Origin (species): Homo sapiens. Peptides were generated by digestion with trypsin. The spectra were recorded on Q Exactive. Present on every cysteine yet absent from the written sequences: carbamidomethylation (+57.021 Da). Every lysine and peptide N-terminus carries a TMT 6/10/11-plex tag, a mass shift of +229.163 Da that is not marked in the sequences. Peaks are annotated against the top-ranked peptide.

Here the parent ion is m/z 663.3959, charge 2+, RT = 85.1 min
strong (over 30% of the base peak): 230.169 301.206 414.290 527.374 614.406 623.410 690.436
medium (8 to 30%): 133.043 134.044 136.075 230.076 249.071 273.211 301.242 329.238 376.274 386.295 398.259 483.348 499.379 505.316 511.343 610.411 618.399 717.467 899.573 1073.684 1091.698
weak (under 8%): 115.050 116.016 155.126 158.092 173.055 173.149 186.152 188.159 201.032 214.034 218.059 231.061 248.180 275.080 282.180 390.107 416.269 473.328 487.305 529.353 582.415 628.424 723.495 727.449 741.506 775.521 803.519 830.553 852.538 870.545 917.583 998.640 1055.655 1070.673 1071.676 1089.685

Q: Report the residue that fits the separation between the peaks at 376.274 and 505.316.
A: The gap amounts to 129.042; the matching residue is glutamate (E) at residue mass 129.043.

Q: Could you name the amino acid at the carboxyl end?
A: Lysine, i.e. K.

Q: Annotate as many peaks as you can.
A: 230.169 is cleaved tag; 301.242 is a1; 329.238 is b1; 376.274 is y1; 398.259 is b2-H3PO4; 487.305 is y2-H2O; 505.316 is y2; 511.343 is b3-H3PO4; 610.411 is b4-H3PO4; 614.406 is prec-H3PO4^2; 618.399 is y3; 717.467 is y4; 723.495 is b5-H3PO4; 830.553 is y5; 852.538 is b6-H3PO4; 899.573 is y6-H3PO4

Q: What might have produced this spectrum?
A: VS[Phospho]LVLEK [99%]